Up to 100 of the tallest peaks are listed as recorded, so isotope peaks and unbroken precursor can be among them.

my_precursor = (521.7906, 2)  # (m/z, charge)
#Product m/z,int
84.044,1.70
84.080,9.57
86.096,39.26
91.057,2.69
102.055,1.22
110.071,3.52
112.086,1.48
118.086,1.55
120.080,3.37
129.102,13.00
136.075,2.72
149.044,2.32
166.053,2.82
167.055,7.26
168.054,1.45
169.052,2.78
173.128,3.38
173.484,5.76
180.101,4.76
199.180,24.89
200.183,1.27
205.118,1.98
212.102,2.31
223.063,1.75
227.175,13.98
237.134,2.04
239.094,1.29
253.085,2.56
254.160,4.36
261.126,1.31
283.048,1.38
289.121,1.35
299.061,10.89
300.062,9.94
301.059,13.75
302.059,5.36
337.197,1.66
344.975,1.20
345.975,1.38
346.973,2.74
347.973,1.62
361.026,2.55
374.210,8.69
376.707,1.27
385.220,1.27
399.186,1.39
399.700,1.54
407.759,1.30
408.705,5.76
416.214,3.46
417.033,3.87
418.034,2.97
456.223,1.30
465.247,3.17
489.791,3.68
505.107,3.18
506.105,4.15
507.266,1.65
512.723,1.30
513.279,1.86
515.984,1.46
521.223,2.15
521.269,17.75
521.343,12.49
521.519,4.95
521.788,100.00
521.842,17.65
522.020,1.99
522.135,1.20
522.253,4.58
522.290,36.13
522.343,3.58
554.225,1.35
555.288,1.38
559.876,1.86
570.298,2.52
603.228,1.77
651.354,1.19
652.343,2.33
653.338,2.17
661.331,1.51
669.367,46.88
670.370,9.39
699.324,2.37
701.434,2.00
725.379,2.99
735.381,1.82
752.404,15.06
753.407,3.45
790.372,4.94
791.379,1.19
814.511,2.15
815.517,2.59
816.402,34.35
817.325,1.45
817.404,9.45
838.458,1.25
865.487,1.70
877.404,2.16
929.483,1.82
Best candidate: LIM(+15.99)PRPNSV
Conf.: firm
Could also be: n/a
Modifications: oxidation on M3 | Formula: C45H79N13O13S | Matched intensity: 55% | Protein match: Protein TANC1 (TANC1, Q9C0D5) | Residues: 306-314 | Taxon: Homo sapiens
Interpreted peaks:
mz,ion
86.096,L/I immonium
112.086,R-NH3 immonium
118.086,y1
199.180,a2
200.183,a2 M+1
205.118,y2
212.102,internal PN
227.175,b2
254.160,internal PR
261.126,internal IM(+15.99)
374.210,b3
376.707,y7-CH4SO(2+)
399.186,y4-NH3
399.700,y7-H2O(2+)
408.705,y7(2+)
416.214,y4
465.247,y8(2+)
489.791,parent-CH4SO(2+)
513.279,parent-NH3(2+)
521.788,parent(2+)
555.288,y5-NH3
651.354,y6-H2O
652.343,y6-NH3
669.367,y6
670.370,y6 M+1
752.404,y7-CH4SO
753.407,y7-CH4SO M+1
816.402,y7
817.404,y7 M+1
838.458,b7
865.487,y8-CH4SO
929.483,y8

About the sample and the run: Organism of origin: Homo sapiens. Sample conditions: run type: fraction series; strain: SK-N-MC expressing HLA-A*02:01; material: cells; health: Ewing sarcoma; treatment: interferon gamma; dose: 100 IU/mL; time: 24 h; extract: HLA class I peptides (bb7.2 immunoprecipitation); fraction: 8. The peptides went into the measurement without being digested by a protease. Instrument used: Orbitrap Fusion. Fragmentation used: HCD.